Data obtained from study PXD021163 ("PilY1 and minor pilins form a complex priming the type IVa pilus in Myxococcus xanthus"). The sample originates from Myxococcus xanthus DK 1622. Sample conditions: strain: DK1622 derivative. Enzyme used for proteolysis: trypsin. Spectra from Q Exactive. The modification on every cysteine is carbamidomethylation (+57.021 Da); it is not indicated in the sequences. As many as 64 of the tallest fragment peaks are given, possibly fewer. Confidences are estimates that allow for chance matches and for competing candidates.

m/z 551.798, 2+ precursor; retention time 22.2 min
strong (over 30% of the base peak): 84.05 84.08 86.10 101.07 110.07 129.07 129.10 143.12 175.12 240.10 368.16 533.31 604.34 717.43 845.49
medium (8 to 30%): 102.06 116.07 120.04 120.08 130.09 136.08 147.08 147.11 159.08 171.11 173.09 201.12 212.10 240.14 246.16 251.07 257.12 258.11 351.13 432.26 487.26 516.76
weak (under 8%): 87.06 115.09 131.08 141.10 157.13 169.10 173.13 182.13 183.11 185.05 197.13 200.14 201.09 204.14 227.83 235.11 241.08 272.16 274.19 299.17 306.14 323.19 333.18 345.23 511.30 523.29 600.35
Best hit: EQQLATSGIR (confidence 0.99)
Modifications: none; Theoretical neutral mass: 1101.5778 Da; Bond coverage: 7 of 9; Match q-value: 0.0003; Protein match: Cation efflux system protein czcB (MXAN_3672, Q1D664); Observed mass: 1101.581 Da
Interpreted peaks:
| m/z | ion |
|---|---|
| 84.05 | immonium E-H2O |
| 86.10 | immonium L/I |
| 101.07 | immonium Q |
| 102.06 | a1 |
| 143.12 | int(GI-CO) |
| 171.11 | int(GI) |
| 173.09 | int(AT) |
| 175.12 | y1 |
| 240.10 | b2-H2O |
| 241.08 | b2-NH3 |
| 257.12 | int(QQ) |
| 258.11 | b2 |
| 345.23 | y3 |
| 368.16 | b3-H2O |
| 432.26 | y4 |
| 533.31 | y5 |
| 604.34 | y6 |
| 717.43 | y7 |
| 845.49 | y8 |